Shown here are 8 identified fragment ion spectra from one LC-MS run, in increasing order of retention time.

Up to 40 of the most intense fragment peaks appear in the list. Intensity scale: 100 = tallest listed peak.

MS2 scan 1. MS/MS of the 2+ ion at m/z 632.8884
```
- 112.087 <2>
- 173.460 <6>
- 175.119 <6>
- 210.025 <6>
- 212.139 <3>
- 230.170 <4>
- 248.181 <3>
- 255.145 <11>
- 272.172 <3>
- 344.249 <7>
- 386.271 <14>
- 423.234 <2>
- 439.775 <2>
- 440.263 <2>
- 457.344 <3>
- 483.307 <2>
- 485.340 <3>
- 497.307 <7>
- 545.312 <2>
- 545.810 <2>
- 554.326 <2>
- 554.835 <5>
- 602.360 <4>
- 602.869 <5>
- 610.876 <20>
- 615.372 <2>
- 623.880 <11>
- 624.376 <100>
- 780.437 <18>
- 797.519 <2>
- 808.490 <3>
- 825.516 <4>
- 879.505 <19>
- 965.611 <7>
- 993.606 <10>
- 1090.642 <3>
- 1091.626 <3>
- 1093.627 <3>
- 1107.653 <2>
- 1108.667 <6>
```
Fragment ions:
mz,ion
175.119,y1
272.172,y2
440.263,y4
780.437,y8
879.505,y9
386.271,b1
485.340,b2
825.516,b6
993.606,b8
497.307,b8^2+
255.145,y2-NH3
423.234,y4-NH3
808.490,b6-NH3
457.344,a2
797.519,a6
965.611,a8
623.880,precursor-H2O^2+
624.376,precursor-NH3^2+
112.087,imm. R-NH3
230.170,cleaved tag
Shortlist:
1) [TMT6plex]-RVPAATPAPR | secure

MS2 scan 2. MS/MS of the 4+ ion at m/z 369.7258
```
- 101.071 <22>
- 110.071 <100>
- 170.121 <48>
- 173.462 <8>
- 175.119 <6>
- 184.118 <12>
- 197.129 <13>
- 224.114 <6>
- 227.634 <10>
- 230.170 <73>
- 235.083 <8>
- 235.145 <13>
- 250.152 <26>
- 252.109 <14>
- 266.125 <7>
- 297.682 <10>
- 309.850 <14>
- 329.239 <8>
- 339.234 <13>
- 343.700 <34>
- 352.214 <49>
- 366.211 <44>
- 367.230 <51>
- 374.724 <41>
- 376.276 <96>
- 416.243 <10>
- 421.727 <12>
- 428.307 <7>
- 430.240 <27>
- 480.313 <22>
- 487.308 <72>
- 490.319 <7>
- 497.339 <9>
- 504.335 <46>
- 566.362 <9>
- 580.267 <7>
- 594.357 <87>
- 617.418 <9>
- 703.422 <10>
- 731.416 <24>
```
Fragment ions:
mz,ion
376.276,y1
504.335,y2
617.418,y3
367.230,b1
184.118,b1^2+
480.313,b2
594.357,b3
297.682,b3^2+
731.416,b4
366.211,b4^2+
430.240,b5^2+
487.308,y2-NH3
421.727,b5-NH3^2+
339.234,a1
566.362,a3
703.422,a4
224.114,internal NH-CO
252.109,internal NH
266.125,internal HQ
101.071,imm. Q
110.071,imm. H
230.170,cleaved tag
Shortlist:
1) [TMT6plex]-HLNHQLQK[TMT6plex] | secure

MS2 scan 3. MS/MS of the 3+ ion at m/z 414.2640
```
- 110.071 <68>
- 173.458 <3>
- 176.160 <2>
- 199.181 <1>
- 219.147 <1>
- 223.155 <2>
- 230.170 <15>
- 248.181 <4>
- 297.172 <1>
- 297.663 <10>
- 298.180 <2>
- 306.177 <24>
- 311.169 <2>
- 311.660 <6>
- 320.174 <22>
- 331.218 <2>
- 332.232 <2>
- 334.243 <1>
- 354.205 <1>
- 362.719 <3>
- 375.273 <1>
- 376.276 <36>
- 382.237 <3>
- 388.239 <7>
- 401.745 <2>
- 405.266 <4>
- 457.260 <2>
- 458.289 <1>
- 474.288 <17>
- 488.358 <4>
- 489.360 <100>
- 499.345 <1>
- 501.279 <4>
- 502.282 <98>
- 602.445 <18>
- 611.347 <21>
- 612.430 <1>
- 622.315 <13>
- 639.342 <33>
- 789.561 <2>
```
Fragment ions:
mz,ion
376.276,y1
489.360,y2
602.445,y3
331.218,b1
388.239,b2
502.282,b3
639.342,b4
320.174,b4^2+
622.315,b4-NH3
311.169,b4-H2O^2+
311.660,b4-NH3^2+
474.288,a3
611.347,a4
110.071,imm. H
230.170,cleaved tag
Shortlist:
1) [TMT6plex]-TGNHILK[TMT6plex] | secure

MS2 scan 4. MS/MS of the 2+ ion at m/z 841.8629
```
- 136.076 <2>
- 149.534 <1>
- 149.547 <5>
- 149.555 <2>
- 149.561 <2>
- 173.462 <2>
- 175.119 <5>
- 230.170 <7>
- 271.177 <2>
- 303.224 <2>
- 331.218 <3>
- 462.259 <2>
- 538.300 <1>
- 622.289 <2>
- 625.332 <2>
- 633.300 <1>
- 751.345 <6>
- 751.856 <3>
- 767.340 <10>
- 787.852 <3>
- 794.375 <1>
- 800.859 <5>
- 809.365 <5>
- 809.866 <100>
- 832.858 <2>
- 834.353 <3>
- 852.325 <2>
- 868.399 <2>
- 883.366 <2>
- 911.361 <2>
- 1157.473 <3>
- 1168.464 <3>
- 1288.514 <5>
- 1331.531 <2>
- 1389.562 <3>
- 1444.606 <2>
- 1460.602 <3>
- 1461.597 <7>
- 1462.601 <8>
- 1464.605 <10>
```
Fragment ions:
mz,ion
175.119,y1
538.300,y4
625.332,y5
331.218,b1
462.259,b2
622.289,b3
911.361,b5
271.177,y2-NH3
868.399,y7-CH4SO
1157.473,y9-CH4SO
1288.514,y10-CH4SO
1168.464,b8-CH4SO
1331.531,b9-CH4SO
1444.606,b10-CH4SO
303.224,a1
883.366,a5
809.866,precursor-CH4SO^2+
832.858,precursor-H2O^2+
136.076,imm. Y
230.170,cleaved tag
Shortlist:
1) [TMT6plex]-TMC[Carbamidomethyl]EC[Carbamidomethyl]M[Oxidation]SSYLR | probable

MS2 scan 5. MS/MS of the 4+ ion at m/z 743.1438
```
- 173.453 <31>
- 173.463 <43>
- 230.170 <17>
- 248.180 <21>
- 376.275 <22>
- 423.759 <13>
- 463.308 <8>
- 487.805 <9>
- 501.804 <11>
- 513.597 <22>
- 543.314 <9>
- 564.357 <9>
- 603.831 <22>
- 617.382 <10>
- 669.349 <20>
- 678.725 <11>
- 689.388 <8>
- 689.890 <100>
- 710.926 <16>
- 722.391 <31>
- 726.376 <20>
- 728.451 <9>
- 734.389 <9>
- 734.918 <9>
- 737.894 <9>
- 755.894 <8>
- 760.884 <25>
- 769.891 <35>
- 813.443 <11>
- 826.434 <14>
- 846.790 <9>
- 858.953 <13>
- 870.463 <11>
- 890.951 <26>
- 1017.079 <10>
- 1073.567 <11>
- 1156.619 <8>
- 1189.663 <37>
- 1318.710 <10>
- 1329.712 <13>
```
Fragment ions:
mz,ion
1189.663,y9
1318.710,y10
423.759,b4^2+
501.804,b6^2+
603.831,b8^2+
669.349,b9^2+
726.376,b10^2+
769.891,b11^2+
826.434,b12^2+
890.951,b13^2+
760.884,b11-H2O^2+
230.170,cleaved tag
Shortlist:
1) [TMT6plex]-SGK[TMT6plex]DGVM[Oxidation]GMNSIEPAK[TMT6plex]ETTTNV | probable
2) [TMT6plex]-SGK[TMT6plex]DGVMGM[Oxidation]NSIEPAK[TMT6plex]ETTTNV | outside chance
Positional isomers that this scan does not fully resolve.

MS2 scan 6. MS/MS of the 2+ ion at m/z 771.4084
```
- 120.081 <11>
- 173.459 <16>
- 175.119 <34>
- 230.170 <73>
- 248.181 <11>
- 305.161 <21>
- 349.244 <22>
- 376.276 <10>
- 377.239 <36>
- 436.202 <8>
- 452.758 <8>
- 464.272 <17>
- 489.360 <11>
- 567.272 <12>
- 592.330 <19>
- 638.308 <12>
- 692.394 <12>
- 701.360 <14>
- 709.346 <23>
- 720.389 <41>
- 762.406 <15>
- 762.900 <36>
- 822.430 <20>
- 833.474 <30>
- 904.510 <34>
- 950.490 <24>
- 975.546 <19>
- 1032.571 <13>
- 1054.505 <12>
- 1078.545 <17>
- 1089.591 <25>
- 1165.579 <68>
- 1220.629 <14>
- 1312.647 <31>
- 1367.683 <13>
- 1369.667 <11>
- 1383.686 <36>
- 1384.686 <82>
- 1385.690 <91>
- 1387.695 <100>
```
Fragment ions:
mz,ion
175.119,y1
567.272,y5
638.308,y6
709.346,y7
822.430,y8
950.490,y9
1078.545,y10
1165.579,y11
377.239,b1
464.272,b2
592.330,b3
720.389,b4
833.474,b5
904.510,b6
975.546,b7
1032.571,b8
1089.591,b9
1220.629,b10
305.161,y2-NH3
436.202,y3-NH3
349.244,a1
692.394,a4
762.406,precursor-H2O^2+
762.900,precursor-NH3^2+
120.081,imm. F
230.170,cleaved tag
Shortlist:
1) [TMT6plex]-FSQQLAAGGMFR | secure

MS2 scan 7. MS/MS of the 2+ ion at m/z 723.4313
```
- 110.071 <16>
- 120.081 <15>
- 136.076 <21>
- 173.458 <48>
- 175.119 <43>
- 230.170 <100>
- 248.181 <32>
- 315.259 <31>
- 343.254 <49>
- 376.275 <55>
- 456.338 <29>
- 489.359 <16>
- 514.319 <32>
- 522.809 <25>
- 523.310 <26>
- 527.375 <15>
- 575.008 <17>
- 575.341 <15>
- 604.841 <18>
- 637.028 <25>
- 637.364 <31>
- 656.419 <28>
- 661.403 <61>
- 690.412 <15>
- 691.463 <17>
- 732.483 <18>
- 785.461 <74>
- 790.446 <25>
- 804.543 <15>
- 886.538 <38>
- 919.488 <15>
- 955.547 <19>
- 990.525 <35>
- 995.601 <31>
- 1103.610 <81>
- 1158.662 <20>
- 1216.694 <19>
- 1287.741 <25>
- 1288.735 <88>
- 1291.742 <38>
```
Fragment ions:
mz,ion
175.119,y1
661.403,y5
790.446,y6
919.488,y7
990.525,y8
1103.610,y9
343.254,b1
456.338,b2
527.375,b3
656.419,b4
785.461,b5
995.601,b7
1158.662,b8
315.259,a1
136.076,imm. Y
230.170,cleaved tag
Shortlist:
1) [TMT6plex]-ILAEEPIYIR | secure

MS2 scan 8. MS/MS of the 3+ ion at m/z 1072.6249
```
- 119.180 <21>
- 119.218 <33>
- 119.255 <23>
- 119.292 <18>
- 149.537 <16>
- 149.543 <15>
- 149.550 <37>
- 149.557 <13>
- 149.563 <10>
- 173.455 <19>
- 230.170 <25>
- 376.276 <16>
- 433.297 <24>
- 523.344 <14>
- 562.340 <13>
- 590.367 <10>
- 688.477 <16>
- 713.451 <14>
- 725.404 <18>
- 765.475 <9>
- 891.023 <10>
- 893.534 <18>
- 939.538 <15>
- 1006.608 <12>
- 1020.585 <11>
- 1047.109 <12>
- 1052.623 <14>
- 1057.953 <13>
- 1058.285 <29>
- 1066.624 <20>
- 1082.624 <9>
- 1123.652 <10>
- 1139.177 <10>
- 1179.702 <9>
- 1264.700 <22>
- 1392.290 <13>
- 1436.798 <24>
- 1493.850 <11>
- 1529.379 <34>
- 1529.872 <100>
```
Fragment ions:
mz,ion
376.276,y1
433.297,y2
562.340,y3
725.404,y4
939.538,y6
1052.623,y7
1123.652,y8
1264.700,y21^2+
688.477,b2
713.451,b9^2+
891.023,b12^2+
1047.109,b15^2+
1082.624,b16^2+
1139.177,b17^2+
1392.290,b21^2+
1066.624,precursor-H2O^3+
230.170,cleaved tag
Shortlist:
1) [TMT6plex]-TK[TMT6plex]PVTGNLRPEEALQALTIYEGK[TMT6plex] | probable

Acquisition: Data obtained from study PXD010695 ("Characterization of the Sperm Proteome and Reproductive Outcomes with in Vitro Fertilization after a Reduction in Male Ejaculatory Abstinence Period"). This sample is of Homo sapiens origin. Experimental condition: material: sperm from semen; clinical group: normal. Protein cleavage by trypsin. Measured on Orbitrap Fusion (HCD).